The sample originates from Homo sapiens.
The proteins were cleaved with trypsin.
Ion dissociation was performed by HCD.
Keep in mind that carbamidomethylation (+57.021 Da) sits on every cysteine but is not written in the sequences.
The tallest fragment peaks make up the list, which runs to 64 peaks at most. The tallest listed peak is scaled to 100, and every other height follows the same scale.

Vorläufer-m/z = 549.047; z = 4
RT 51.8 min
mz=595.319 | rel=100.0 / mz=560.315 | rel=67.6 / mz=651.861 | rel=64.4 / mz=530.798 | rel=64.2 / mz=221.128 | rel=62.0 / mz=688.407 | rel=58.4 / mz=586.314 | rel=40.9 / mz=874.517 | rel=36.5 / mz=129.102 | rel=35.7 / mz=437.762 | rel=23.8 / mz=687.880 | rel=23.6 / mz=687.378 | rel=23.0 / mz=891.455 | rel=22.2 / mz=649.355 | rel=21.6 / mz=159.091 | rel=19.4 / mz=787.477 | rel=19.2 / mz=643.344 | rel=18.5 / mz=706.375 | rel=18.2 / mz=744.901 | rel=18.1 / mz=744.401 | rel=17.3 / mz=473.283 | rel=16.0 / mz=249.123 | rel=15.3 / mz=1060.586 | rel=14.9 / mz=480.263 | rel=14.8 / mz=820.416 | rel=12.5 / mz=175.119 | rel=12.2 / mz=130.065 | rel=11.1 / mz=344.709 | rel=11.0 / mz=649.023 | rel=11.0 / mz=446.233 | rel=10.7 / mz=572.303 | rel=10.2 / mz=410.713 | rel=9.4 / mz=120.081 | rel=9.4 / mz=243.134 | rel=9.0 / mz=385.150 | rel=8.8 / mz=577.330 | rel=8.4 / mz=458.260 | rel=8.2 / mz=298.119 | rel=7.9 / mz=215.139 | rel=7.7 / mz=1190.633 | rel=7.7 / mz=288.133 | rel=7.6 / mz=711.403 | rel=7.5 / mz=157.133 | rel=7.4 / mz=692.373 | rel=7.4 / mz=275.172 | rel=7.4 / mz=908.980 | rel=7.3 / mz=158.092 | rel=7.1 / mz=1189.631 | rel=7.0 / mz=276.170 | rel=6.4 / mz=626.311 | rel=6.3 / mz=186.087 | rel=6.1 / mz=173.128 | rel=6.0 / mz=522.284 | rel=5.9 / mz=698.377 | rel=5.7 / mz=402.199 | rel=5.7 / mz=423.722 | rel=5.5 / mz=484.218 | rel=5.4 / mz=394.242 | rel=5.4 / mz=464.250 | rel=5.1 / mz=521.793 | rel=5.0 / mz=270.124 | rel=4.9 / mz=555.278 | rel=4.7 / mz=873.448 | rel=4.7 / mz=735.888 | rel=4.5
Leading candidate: TFKSLENAIEWSVKSGQIR - confident
Elemental formula: C98H157N27O30
Calculated monoisotopic mass: 2192.1590 Da
Share of listed intensity explained: 85%
Cleavages seen: 15 of 18
Source protein: Protein phosphatase methylesterase 1 (PPME1, Q9Y570)
Protein's organism: Homo sapiens
Precursor neutral mass: 2192.159 Da
Annotation: Imm-F 120.081; y1-17 158.092; Imm-W 159.091; y1 175.119; internal NA 186.087; internal LE-28 215.139; a2 221.128; internal LE 243.134; b2 249.123; internal FK 276.170; y6^2 344.709; y7^2 394.242; b7-17^2 402.199; b7^2 410.713; y8^2 437.762; b8^2 446.233; internal KSLE 458.260; b4 464.250; y4 473.283; y9-18^2 521.793; y9-17^2 522.284; y9^2 530.798; y5 560.315; b5 577.330; y10-18^2 586.314; y10^2 595.319; y11-17^2 643.344; y17^3 649.023; y17^3 M+1 649.355; y11^2 651.861; y12^2 687.378; y12^2 M+1 687.880; y6 688.407; b6 706.375; y13-17^2 735.888; y13^2 744.401; y13^2 M+1 744.901; y7 787.477; b7 820.416; b8-18 873.448; y8 874.517; b8 891.455; y16^2 908.980; y9 1060.586; y10 1189.631; y10 M+1 1190.633